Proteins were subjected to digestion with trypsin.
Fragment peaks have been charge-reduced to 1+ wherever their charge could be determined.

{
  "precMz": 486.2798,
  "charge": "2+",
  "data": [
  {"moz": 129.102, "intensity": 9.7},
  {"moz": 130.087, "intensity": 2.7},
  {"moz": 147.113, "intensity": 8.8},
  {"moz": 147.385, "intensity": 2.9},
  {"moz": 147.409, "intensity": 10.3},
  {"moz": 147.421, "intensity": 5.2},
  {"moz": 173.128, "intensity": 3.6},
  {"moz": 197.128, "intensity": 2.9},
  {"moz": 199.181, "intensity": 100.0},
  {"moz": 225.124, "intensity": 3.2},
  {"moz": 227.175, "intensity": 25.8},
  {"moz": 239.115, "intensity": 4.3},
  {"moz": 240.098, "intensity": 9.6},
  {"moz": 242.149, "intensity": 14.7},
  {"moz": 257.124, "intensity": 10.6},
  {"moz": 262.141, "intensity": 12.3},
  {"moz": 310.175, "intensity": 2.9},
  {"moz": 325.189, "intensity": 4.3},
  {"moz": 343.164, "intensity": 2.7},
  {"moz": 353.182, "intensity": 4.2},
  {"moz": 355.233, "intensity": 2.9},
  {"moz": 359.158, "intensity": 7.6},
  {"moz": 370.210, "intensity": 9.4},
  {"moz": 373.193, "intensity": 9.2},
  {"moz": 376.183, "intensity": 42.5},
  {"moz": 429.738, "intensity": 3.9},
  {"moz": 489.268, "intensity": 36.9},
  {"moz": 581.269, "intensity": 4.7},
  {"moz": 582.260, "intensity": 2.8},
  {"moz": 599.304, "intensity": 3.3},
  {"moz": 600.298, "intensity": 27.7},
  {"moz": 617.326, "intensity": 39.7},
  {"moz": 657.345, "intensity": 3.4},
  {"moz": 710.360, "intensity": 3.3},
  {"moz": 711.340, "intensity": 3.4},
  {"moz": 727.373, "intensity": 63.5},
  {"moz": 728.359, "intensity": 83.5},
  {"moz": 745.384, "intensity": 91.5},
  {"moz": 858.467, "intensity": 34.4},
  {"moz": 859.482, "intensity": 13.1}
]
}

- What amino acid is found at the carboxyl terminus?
  It is lysine (K).

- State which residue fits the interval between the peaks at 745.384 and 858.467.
  Here the gap is 113.083, a match for leucine or isoleucine (L/I) with its residue mass of 113.084.

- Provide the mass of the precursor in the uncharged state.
  It is 970.545 Da, since (m/z − 1.00728) × 2 gives that value.

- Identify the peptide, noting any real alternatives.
  LLQQINDK
Confidence: 0.99
Other contenders: n/a

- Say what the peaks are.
  129.102 y1-H2O, 130.087 y1-NH3, 147.113 y1, 199.181 a2, 227.175 b2, 242.149 int(LQ), 257.124 int(QQ), 262.141 y2, 343.164 int(IND), 355.233 b3, 359.158 y3-NH3, 370.210 int(LQQ), 373.193 y6^2, 376.183 y3, 429.738 y7^2, 489.268 y4, 600.298 y5-NH3, 617.326 y5, 727.373 y6-H2O, 728.359 y6-NH3, 745.384 y6, 858.467 y7

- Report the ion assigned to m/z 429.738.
  What appears at m/z 429.738 is y7^2, namely the last 7 residues (LQQINDK), charge 2+.

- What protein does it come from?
  SFRICE_004522 (SFRICE_004522, A0A2H1W7F0, Spodoptera frugiperda), residues 411 to 418 (not unique: other genes encoding it, 2).